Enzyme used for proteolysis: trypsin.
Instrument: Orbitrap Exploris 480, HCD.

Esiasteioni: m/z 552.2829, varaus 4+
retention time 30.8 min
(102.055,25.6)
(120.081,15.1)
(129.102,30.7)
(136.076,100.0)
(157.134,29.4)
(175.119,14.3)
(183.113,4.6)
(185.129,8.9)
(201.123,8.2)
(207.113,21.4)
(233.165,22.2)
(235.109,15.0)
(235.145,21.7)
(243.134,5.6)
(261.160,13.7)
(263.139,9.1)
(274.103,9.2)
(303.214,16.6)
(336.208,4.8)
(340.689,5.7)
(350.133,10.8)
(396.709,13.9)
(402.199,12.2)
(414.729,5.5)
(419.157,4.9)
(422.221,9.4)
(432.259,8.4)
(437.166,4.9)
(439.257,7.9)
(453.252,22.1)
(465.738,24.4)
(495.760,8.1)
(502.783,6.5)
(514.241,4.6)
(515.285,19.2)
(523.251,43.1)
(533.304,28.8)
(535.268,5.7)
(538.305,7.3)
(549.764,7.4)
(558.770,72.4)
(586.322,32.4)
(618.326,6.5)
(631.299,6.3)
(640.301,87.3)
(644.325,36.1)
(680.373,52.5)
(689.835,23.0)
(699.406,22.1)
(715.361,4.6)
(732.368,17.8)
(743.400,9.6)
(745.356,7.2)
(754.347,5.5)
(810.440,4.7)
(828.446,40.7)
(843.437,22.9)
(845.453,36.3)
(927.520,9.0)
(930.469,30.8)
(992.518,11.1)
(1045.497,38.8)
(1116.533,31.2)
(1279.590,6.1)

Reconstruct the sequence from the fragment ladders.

For the precursor at m/z 552.2829 in charge state 4+, the neutral mass is 2205.102 Da.

y ions read from the C-terminal end; the starting point is water plus a proton (19.018):
y1 175.119: +156.101 = R
y2 303.214: +128.095 = K
y3 432.259: +129.045 = E
y4 533.304: +101.045 = T
y5 680.373: +147.069 = F
y6 843.437: +163.064 = Y
y7 930.469: +87.032 = S
y8 1045.497: +115.028 = D
y9 1116.533: +71.036 = A
y10 1279.590: +163.057 = Y
Mass difference, last y ion to MH+: 926.52 = unidentified residues

b series | from N-terminus | start H+ (1.007):
b2 185.129: +184.122 = a gap, perhaps A + L/I
b? 586.322: +401.193 = unidentified residues
b? 699.406: +113.084 = L/I
b? 828.446: +129.040 = E
b? 927.520: +99.074 = V

These singly charged ions give only part of the sequence: [gap 184.122][gap 401.193]LEVYADSYFTEKR. Leu and Ile weigh the same, so both are written L.

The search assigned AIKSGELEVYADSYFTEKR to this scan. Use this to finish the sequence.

AI accounts for the 184.122 gap (calc. 184.121).
KSGE accounts for the 401.193 gap (calc. 401.191).
Peptide mass: 2205.095 Da (calculated).

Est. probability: 99%
Fragment matches:
m/z 175.119: y_1
m/z 303.214: y_2
m/z 432.259: y_3
m/z 533.304: y_4
m/z 680.373: y_5
m/z 340.689: y_5^2
m/z 843.437: y_6
m/z 422.221: y_6^2
m/z 930.469: y_7
m/z 465.738: y_7^2
m/z 1045.497: y_8
m/z 523.251: y_8^2
m/z 1116.533: y_9
m/z 558.770: y_9^2
m/z 1279.590: y_10
m/z 640.301: y_10^2
m/z 689.835: y_11^2
m/z 185.129: b_2
m/z 586.322: b_6
m/z 699.406: b_7
m/z 828.446: b_8
m/z 414.729: b_8^2
m/z 927.520: b_9
m/z 514.241: y_8-H2O^2
m/z 549.764: y_9-H2O^2
m/z 631.299: y_10-H2O^2
m/z 745.356: y_12-H2O^2
m/z 810.440: b_8-H2O
m/z 157.134: a_2
m/z 207.113: int. YA-CO
m/z 235.109: int. YA
m/z 235.145: int. VY-CO
m/z 243.134: int. EL
m/z 263.139: int. VY
m/z 274.103: int. SGE
m/z 350.133: int. YAD
m/z 402.199: int. KSGE
m/z 437.166: int. YADS
m/z 102.055: imm. E
m/z 120.081: imm. F
m/z 136.076: imm. Y